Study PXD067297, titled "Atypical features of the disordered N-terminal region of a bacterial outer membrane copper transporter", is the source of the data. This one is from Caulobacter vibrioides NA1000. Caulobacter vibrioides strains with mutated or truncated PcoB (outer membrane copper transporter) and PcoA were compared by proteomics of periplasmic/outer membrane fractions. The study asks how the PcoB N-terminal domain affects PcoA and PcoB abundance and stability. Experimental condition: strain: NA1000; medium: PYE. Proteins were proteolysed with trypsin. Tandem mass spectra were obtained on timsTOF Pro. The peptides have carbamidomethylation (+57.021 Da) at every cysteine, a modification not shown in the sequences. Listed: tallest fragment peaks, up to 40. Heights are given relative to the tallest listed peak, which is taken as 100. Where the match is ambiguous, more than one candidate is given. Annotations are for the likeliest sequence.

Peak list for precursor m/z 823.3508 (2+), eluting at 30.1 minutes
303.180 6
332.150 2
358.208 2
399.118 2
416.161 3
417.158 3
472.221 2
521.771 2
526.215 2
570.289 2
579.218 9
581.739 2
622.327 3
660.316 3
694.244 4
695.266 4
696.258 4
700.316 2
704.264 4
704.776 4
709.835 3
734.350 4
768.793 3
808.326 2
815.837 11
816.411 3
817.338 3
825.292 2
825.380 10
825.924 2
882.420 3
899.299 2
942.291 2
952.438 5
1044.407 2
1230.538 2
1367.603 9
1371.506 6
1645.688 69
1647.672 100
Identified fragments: {"358.208": "y_3 +NPK", "734.350": "y_7", "952.438": "y_9 +AF", "1230.538": "y_11 +YD", "1367.603": "y_12 +H", "416.161": "b_3 +YDH", "579.218": "b_4 +Y", "694.244": "b_5 +D", "1645.688": "prec"}
Candidate: YDHYDAFGGDFNPK
Match confidence: 90%
Mods: none
Chemical formula: C76H96N18O24
Calculated monoisotopic mass: 1644.6845 Da
Matched intensity: 35%
Bonds covered: 6 of 13
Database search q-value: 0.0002
From protein: TonB-dependent receptor (CCNA_00615, A0A0H3C5V2)
Residues: 639-652
Neutral mass: 1644.687 Da